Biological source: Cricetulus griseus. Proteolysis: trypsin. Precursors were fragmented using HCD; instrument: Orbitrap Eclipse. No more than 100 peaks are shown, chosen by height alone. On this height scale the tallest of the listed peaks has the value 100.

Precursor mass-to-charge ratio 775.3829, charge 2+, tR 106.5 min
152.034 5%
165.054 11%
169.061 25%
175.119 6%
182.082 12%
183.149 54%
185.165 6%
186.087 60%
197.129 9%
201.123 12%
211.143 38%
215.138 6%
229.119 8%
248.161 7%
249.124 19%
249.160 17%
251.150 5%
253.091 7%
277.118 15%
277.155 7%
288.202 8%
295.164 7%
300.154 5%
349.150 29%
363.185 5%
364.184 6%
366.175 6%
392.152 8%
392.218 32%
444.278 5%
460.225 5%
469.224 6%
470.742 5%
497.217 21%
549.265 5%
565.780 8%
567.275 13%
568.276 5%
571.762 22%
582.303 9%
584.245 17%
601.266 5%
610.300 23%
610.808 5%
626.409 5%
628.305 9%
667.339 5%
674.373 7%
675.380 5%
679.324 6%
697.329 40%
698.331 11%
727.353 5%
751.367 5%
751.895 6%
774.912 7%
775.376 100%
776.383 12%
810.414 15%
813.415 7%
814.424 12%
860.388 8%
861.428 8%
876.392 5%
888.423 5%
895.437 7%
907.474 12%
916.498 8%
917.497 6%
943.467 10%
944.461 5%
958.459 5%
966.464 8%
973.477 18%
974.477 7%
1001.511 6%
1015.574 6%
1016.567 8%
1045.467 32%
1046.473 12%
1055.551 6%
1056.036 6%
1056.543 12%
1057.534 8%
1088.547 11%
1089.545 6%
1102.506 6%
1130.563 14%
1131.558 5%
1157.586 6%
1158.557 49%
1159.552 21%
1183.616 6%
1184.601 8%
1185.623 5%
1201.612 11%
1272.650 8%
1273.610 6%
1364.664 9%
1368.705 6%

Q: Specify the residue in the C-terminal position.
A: Tyrosine, written Y.

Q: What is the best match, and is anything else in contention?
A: GQYISPFHDIPIY
Confidence in the match: confident

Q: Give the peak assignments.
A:
mz,ion
182.082,y1
295.164,y2
392.218,y3
1001.511,y8
1088.547,y9
1201.612,y10
186.087,b2
349.150,b3
549.265,b5
1045.467,b9
1158.557,b10
628.305,b11^2+
1368.705,b12
277.155,y2-H2O
1183.616,y10-H2O
169.061,b2-NH3
1130.563,a10
364.184,internal-YIS
366.175,internal-HDI
497.217,internal-PFHD
610.300,internal-PFHDI
1046.473,b9 isotope
1089.545,y9 isotope
1131.558,a10 isotope
1159.552,b10 isotope

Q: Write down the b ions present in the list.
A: b2, b3, b5, b9, b10, b11 and b12.